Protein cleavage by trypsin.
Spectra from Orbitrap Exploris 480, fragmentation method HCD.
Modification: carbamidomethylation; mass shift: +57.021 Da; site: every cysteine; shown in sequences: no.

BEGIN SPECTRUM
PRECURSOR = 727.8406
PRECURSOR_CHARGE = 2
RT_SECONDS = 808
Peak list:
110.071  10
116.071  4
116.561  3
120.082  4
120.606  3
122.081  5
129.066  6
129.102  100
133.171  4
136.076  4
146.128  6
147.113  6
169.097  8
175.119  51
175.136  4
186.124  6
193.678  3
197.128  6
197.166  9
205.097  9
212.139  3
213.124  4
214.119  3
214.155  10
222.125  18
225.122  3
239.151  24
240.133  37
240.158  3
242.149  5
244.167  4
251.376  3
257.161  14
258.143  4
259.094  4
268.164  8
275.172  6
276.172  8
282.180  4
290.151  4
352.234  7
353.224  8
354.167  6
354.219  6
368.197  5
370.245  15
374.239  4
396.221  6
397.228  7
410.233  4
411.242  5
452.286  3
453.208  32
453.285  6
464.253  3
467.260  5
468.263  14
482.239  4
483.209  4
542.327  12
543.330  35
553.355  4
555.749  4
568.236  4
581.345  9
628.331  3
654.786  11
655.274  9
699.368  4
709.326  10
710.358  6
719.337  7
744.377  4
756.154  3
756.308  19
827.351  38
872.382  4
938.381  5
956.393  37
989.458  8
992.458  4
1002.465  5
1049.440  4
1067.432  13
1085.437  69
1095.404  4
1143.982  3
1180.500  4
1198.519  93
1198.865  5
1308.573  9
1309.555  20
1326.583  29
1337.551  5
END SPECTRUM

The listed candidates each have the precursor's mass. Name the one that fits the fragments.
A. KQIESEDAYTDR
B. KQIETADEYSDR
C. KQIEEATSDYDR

Final answer: C, KQIEEATSDYDR. Matched fragment ions of the b and y series: 8 for A, 8 for B and 15 for C.

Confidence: near certain, 99%
Identified fragments:
ion	m/z
y1	175.12
y3	453.21
y4	568.24
y5	655.27
y6	756.31
y7	827.35
y8	956.39
y9	1085.44
y10	1198.52
y11	1326.58
b2	257.16
b3	370.25
b5	628.33
b6	699.37
b9	1002.47
y8-H2O	938.38
y9-H2O	1067.43
y10-H2O	1180.50
y11-H2O	1308.57
y11-NH3	1309.56
y11-H2O(2+)	654.79
b2-H2O	239.15
b2-NH3	240.13
b3-H2O	352.23
internal QI-CO	214.16
internal QI	242.15
internal EE	259.09
imm. Y	136.08